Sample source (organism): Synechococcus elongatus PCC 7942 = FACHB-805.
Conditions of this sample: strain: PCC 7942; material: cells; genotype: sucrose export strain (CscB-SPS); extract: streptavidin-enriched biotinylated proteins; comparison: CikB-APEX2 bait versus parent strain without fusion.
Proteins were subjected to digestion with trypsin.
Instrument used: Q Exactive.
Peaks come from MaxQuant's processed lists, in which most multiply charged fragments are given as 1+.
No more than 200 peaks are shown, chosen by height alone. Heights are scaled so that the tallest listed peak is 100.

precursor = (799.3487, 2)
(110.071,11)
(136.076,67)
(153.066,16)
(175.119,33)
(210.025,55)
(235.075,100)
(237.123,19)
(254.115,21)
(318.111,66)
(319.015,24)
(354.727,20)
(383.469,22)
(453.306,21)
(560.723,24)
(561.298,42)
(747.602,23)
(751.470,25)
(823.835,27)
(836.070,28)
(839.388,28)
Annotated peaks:
| m/z | ion |
|---|---|
| 136.08 | imm. Y |
| 175.12 | y1+ |
| 235.08 | b2+ |
| 318.11 | b3-H2O+ |
| 561.30 | y5+ |
| 839.39 | y7+ |
Ranked matches:
#1 M[Oxidation]STYLM[Oxidation]YDEGLSR, 90%
PTMs: oxidation on M1 and oxidation on M6
Molecular formula: C67H104N16O25S2
Mass error: +1.8 ppm
Intensity explained: 50%
Cleavages seen: 4 of 12
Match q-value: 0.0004
Order taken from the database: M1-S2, T3-M6, Y7-D8, E9-S12